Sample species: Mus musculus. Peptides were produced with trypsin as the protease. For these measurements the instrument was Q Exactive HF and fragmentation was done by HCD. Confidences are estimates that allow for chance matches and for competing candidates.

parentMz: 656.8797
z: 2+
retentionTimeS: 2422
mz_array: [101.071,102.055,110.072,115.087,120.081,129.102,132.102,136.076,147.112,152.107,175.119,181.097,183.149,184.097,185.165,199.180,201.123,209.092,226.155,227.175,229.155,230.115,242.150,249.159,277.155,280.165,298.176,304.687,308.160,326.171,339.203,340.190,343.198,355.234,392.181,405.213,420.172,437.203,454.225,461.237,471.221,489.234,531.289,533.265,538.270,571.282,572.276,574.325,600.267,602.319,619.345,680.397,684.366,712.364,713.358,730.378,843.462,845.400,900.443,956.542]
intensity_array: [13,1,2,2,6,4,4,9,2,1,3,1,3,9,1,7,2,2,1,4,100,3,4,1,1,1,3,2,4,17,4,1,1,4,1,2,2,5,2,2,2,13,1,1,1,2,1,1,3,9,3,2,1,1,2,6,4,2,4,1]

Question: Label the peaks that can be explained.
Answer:
229.155	y2
326.171	int. PK[Succinyl]
489.234	int. PK[Succinyl]Y
101.071	Q immonium
602.319	int. PK[Succinyl]YL
136.076	Y immonium
199.180	a2
730.378	int. PK[Succinyl]YLQ
843.462	b6
355.234	b3
242.150	int. LQ
227.175	b2
132.102	y1
339.203	y3-18
298.176	int. PK[Succinyl]-28
680.397	b5
405.213	int. YLQ
249.159	int. YL-28
277.155	int. YL
392.181	int. K[Succinyl]Y
956.542	b7
340.190	y3-17

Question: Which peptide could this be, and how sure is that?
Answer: LLQPK[Succinyl]YLQPL
Probability: 0.90

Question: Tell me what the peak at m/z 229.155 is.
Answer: The peak at m/z 229.155 is the ion y2, which here means the last 2 residues (PL), charge 1+.